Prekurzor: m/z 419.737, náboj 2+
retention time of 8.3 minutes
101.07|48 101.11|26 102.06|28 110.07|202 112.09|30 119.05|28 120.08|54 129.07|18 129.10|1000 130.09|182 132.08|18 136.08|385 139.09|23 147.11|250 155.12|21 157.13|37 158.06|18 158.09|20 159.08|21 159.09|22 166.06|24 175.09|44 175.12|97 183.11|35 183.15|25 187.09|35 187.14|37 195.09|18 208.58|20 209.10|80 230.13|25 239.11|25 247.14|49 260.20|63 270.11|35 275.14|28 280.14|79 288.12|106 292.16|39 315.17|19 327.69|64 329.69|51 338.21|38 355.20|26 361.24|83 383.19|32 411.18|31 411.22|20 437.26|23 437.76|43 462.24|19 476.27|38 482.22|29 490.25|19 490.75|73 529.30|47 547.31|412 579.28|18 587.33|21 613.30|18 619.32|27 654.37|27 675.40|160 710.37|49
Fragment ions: [(147.11, "y1 +K"), (260.20, "y2 +L"), (361.24, "y3 +T"), (476.27, "y4 +D"), (547.31, "y5 +A"), (675.40, "y6 +K"), (338.21, "y6(2+)"), (292.16, "b2 +YK"), (579.28, "b5 +ADT"), (129.10, "y1-H2O"), (130.09, "y1-NH3"), (230.13, "y4-NH3(2+)"), (529.30, "y5-H2O"), (329.69, "y6-NH3(2+)"), (275.14, "b2-NH3"), (411.22, "parent-NH3(2+)"), (270.11, "int ADT-H2O"), (288.12, "int ADT"), (315.17, "int KAD"), (101.11, "K immonium"), (136.08, "Y immonium")]
Suggested sequence: YKADTLK (prob. 0.99)
Elemental formula: C38H63N9O12
Calculated monoisotopic mass: 837.4596 Da
Explained intensity: 65%
Backbone bonds with an ion: 6 of 6
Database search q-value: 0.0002
From protein: Translation initiation factor eIF2B subunit alpha (EIF2B1, Q14232)
Position in protein: 252-258
Taxon: Homo sapiens
Residues the ladder does not order: none

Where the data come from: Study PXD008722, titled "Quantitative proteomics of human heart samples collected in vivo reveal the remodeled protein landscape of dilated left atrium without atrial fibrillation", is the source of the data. Sample species: Homo sapiens. Sample conditions: material: right atrium biopsy; clinical group: mitral valve regurgitation; fraction: 3. The sample was digested using trypsin. Mass spectrometer: Q Exactive. Fragmentation method: HCD.